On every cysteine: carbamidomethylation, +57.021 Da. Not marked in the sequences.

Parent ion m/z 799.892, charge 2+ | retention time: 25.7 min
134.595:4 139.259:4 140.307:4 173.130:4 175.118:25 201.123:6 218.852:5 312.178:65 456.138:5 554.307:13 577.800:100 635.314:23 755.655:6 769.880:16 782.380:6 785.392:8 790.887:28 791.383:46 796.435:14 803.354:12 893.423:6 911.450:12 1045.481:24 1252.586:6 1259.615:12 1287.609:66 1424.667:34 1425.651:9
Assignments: y1+ +R at 175.118 | y2+ +H at 312.178 | y4+ +IE at 554.307 | y6+ +IE at 796.435 | y7+ +D at 911.450 | y9++ +SR at 577.800 | y10++ +D at 635.314 | b2+ +SL at 201.123 | b7+ at 803.354 | b9+ +IE at 1045.481 | b11+ +IE at 1287.609 | b12+ +H at 1424.667 | y10-NH3+ at 1252.586 | a2+ at 173.130 | a11+ at 1259.615 | precursor-H2O++ at 790.887 | precursor-NH3++ at 791.383
Shortlist: {"SLEDSRDIEIEHR": 0.99}
PTMs: none | Molecular formula: C65H107N21O26 | Monoisotopic mass: 1597.7696 Da | Intensity explained: 87% | Bond coverage: 8 of 12 | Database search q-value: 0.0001 | Protein match: DNA-directed RNA polymerase subunit beta' (rpoC, A0A0D8FX28) | Organism: Ferrimicrobium acidiphilum | Observed mass: 1597.769 Da | Order not fixed by the main ion series: S1-L2, S5-R6, I8-E9, I10-E11

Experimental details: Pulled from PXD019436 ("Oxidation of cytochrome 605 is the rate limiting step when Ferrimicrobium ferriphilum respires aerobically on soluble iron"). Species sampled: Ferrimicrobium acidiphilum DSM 19497. The sample: strain: DSM 19497; material: cells. Enzyme used for proteolysis: trypsin. How were the spectra acquired? On Orbitrap Fusion, using HCD.